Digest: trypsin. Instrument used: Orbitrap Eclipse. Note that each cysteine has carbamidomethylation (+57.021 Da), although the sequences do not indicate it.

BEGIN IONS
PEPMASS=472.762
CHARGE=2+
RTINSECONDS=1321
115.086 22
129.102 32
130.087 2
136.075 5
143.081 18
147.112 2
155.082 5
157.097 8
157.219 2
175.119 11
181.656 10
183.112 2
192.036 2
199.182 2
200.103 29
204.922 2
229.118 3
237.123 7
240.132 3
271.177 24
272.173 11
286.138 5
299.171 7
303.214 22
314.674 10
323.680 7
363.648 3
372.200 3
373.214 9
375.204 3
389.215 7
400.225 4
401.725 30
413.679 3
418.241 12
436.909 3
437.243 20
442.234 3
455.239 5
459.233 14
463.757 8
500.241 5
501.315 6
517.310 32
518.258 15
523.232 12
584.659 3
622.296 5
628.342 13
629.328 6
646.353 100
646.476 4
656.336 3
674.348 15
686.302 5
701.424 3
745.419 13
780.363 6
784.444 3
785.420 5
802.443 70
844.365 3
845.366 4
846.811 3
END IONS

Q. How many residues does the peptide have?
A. Number of residues: 9.

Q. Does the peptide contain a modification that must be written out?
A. The answer is no.

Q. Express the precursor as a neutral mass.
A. 943.509 Da, the result of (m/z minus 1.00728) times 2.

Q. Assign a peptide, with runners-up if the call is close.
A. AAGVEVDRK 99%

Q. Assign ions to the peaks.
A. [(115.086, "a2"), (129.102, "y1-H2O"), (130.087, "y1-NH3"), (143.081, "b2"), (147.112, "y1"), (157.097, "int. GV"), (200.103, "b3"), (229.118, "int. VE"), (271.177, "a4"), (286.138, "int. GVE"), (299.171, "b4"), (303.214, "y2"), (314.674, "y5-H2O++"), (323.680, "y5++"), (373.214, "y6++"), (401.725, "y7++"), (418.241, "y3"), (437.243, "y8++"), (463.757, "parent-H2O++"), (517.310, "y4"), (628.342, "y5-H2O"), (629.328, "y5-NH3"), (646.353, "y5"), (745.419, "y6"), (785.420, "y7-NH3"), (802.443, "y7")]

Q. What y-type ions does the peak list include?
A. y1, y2, y3, y4, y5, y6, y7 and y8.

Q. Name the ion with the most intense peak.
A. The peak at m/z 646.353 belongs to y5, i.e. the last 5 residues (EVDRK), charge 1+.

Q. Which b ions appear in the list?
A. b2, b3 and b4.